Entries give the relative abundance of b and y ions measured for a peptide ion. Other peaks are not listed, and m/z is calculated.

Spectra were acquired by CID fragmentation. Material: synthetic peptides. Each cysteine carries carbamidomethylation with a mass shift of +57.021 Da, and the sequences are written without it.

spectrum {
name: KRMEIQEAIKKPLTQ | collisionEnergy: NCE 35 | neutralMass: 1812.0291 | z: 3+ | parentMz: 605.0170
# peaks
peak 248.124 / 90 y2, peak 285.203 / 20 b2
peak 329.689 / 50 b5++, peak 357.729 / 30 y6++
peak 393.718 / 60 b6++, peak 414.271 / 70 y7++
peak 416.244 / 20 b3, peak 449.790 / 250 y8++
peak 458.261 / 230 y4, peak 493.758 / 190 b8++
peak 514.311 / 80 y9++, peak 545.286 / 120 b4
peak 550.300 / 310 b9++, peak 578.340 / 100 y10++
peak 586.356 / 280 y5, peak 614.348 / 80 b10++
peak 634.882 / 80 y11++, peak 658.370 / 110 b5
peak 678.395 / 150 b11++, peak 699.404 / 30 y12++
peak 714.451 / 360 y6, peak 726.921 / 60 b12++
peak 764.924 / 60 y13++, peak 783.463 / 200 b13++
peak 786.429 / 140 b6, peak 827.535 / 180 y7
peak 833.987 / 1000 b14++, peak 842.974 / 140 y14++
peak 898.572 / 110 y8, peak 915.472 / 160 b7
peak 986.509 / 110 b8, peak 1027.615 / 60 y9
peak 1099.593 / 130 b9, peak 1227.688 / 30 b10
}

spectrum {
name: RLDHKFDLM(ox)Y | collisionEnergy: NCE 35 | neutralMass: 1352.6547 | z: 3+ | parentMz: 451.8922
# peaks
peak 182.081 / 120 y1, peak 261.643 / 20 b4++
peak 325.690 / 30 b5++, peak 329.117 / 20 y2
peak 385.219 / 120 b3, peak 399.224 / 10 b6++
peak 442.201 / 20 y3, peak 456.738 / 10 b7++
peak 485.229 / 30 y7++, peak 513.280 / 100 b8++
peak 522.278 / 20 b4, peak 586.798 / 1000 b9++
}

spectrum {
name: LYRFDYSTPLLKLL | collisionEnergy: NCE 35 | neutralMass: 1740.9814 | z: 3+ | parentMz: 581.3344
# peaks
peak 245.186 / 44 y2, peak 348.755 / 1000 y6++
peak 373.281 / 44 y3, peak 399.278 / 133 y7++
peak 473.227 / 44 b7++, peak 486.365 / 89 y4
peak 523.751 / 311 b8++, peak 524.326 / 267 y9++
peak 572.277 / 67 b9++, peak 599.449 / 44 y5
peak 628.819 / 44 b10++, peak 685.361 / 44 b11++
peak 696.502 / 667 y6, peak 749.409 / 178 b12++
peak 797.549 / 44 y7, peak 805.951 / 467 b13++
peak 858.414 / 22 b6, peak 945.446 / 44 b7
peak 1046.494 / 267 b8, peak 1047.645 / 200 y9
}

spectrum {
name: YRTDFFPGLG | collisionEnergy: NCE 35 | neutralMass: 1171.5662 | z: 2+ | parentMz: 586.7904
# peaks
peak 189.123 / 20 y2, peak 343.198 / 420 y4
peak 464.222 / 30 b7++, peak 490.266 / 70 y5
peak 492.732 / 30 b8++, peak 536.246 / 60 b4
peak 549.274 / 1000 b9++, peak 683.315 / 70 b5
peak 830.383 / 530 b6, peak 984.457 / 50 b8
}

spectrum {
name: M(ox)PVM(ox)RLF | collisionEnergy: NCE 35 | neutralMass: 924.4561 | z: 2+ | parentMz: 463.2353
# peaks
peak 166.086 / 455 y1, peak 245.095 / 364 b2
peak 341.191 / 182 y5++, peak 344.164 / 364 b3
peak 380.696 / 818 b6++, peak 389.718 / 273 y6++
peak 435.271 / 273 y3, peak 582.307 / 1000 y4
peak 681.375 / 636 y5, peak 760.384 / 91 b6
peak 778.428 / 273 y6
}

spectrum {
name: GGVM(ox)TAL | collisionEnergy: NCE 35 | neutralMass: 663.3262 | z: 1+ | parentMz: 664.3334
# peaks
peak 304.187 / 91 y3, peak 361.154 / 117 b4
peak 451.222 / 156 y4, peak 462.202 / 91 b5
peak 533.239 / 1000 b6, peak 550.291 / 26 y5
peak 607.312 / 247 y6
}

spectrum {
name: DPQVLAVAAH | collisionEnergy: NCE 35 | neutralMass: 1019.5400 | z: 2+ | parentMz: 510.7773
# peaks
peak 156.077 / 100 y1, peak 213.087 / 30 b2
peak 227.114 / 60 y2, peak 291.174 / 20 y6++
peak 298.151 / 170 y3, peak 340.708 / 20 y7++
peak 341.146 / 170 b3, peak 397.219 / 250 y4
peak 404.737 / 140 y8++, peak 440.214 / 570 b4
peak 453.264 / 170 y9++, peak 468.257 / 480 y5
peak 553.298 / 310 b5, peak 581.341 / 1000 y6
peak 624.335 / 210 b6, peak 680.409 / 300 y7
peak 723.404 / 130 b7, peak 794.441 / 50 b8
peak 808.468 / 80 y8, peak 865.478 / 60 b9
}

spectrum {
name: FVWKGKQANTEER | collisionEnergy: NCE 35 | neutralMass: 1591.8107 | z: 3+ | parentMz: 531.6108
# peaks
peak 175.119 / 82 y1, peak 247.144 / 112 b2
peak 304.162 / 173 y2, peak 360.170 / 10 y6++
peak 373.721 / 20 b6++, peak 424.199 / 31 y7++
peak 433.204 / 82 y3, peak 437.750 / 71 b7++
peak 473.269 / 51 b8++, peak 488.246 / 41 y8++
peak 516.757 / 245 y9++, peak 561.318 / 31 b4
peak 580.814 / 418 b10++, peak 618.340 / 61 b5
peak 645.336 / 92 b11++, peak 648.295 / 122 y5
peak 673.844 / 1000 y11++, peak 709.857 / 31 b12++
peak 719.332 / 133 y6, peak 723.378 / 133 y12++
peak 746.435 / 51 b6, peak 847.390 / 82 y7
peak 1032.507 / 71 y9
}

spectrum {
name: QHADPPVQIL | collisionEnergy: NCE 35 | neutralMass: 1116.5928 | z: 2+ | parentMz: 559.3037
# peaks
peak 245.186 / 80 y2, peak 323.651 / 10 b6++
peak 373.245 / 80 y3, peak 437.214 / 260 b8++
peak 452.189 / 70 b4, peak 493.756 / 1000 b9++
peak 666.419 / 100 y6, peak 745.363 / 110 b7
peak 873.421 / 230 b8, peak 986.505 / 30 b9
}

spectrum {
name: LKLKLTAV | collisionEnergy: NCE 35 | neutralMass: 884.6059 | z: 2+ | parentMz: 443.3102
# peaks
peak 189.123 / 50 y2, peak 242.186 / 290 b2
peak 290.171 / 20 y3, peak 355.270 / 60 b3
peak 384.771 / 240 b7++, peak 386.768 / 210 y7++
peak 403.255 / 40 y4, peak 483.365 / 50 b4
peak 531.350 / 110 y5, peak 596.449 / 40 b5
peak 644.434 / 1000 y6, peak 697.497 / 80 b6
peak 768.534 / 140 b7, peak 772.529 / 30 y7
}